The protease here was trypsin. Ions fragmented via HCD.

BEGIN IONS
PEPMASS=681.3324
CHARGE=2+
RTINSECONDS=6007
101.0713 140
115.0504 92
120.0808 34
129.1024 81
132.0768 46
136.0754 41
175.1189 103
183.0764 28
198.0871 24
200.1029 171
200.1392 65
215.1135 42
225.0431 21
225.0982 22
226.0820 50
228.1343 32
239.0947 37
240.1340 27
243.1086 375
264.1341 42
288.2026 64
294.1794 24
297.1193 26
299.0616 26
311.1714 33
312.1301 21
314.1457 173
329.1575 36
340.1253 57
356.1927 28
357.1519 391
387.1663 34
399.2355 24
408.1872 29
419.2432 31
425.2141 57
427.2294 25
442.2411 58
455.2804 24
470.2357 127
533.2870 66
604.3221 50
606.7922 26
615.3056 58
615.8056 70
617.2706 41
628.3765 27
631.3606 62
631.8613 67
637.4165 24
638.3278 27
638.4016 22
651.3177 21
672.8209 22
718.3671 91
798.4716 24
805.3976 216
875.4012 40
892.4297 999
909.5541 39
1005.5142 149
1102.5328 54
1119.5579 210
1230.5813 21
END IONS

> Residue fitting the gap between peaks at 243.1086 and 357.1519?
The gap equals 114.0433 and corresponds to asparagine (N), which has a residue mass of 114.0429.

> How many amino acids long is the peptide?
12 residues in total.

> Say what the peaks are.
y1 +R 175.1189, y2 +L 288.2026, y3 +M 419.2432, y4 +N 533.2870, y5 +A 604.3221, y6 +N 718.3671, y7 +S 805.3976, y8 +S 892.4297, y9 +I 1005.5142, y10 +N 1119.5579, b1 +[Carbamyl]-A 115.0504, b2 +Q 243.1086, b3 +N 357.1519, b4 +I 470.2357, y8-NH3 875.4012, y10-NH3 1102.5328, y11-NH3 1230.5813, y11-H2O^2 615.3056, b2-H2O 225.0982, b2-NH3 226.0820, b3-NH3 340.1253, a2 215.1135, a3 329.1575, a4 442.2411, parent-NH3^2 672.8209, internal-NI-CO 200.1392, internal-NI 228.1343, internal-QNI 356.1927, immonium Q 101.0713, y11-H2O^2 iso1 615.8056

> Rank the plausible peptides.
[Carbamyl]-AQNISSNANMLR
Probability correct: 99%
Also possible: none close

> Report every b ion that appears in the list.
b1, b2, b3 and b4.